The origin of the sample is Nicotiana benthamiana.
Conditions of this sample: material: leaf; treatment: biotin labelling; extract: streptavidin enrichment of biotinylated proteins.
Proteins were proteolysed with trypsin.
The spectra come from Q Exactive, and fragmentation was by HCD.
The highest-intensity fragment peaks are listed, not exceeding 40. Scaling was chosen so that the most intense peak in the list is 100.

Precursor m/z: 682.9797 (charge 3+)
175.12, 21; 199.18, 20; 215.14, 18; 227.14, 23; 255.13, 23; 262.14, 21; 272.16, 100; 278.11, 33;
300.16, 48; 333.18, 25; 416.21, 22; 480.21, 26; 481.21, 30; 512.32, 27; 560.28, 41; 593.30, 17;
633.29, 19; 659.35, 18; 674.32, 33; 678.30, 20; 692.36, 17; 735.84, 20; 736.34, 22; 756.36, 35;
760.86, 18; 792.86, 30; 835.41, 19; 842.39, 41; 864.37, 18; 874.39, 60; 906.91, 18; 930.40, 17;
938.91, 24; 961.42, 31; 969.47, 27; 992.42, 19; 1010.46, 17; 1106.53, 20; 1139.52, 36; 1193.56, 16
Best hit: [+57.0215]-LEYNYNSHNVYIM[+15.9949]ADK (moderate, 75%) or LE[+57.0215]YNYNSHNVYIM[+15.9949]ADK (very low, 5%)
Precursor neutral mass: 2045.917 Da
What each peak is, assuming the first:
262.14  y2
333.18  y3
480.21  y4
593.30  y5
756.36  y6
969.47  y8
1106.53  y9
1193.56  y10
735.84  y12^2+
792.86  y13^2+
874.39  y14^2+
938.91  y15^2+
300.16  b2
416.21  y4-64
692.36  y6-64
760.86  y13-64^2+
842.39  y14-64^2+
906.91  y15-64^2+
930.40  y15-17^2+
272.16  a2
278.11  int YN
736.34  y12^2+ iso1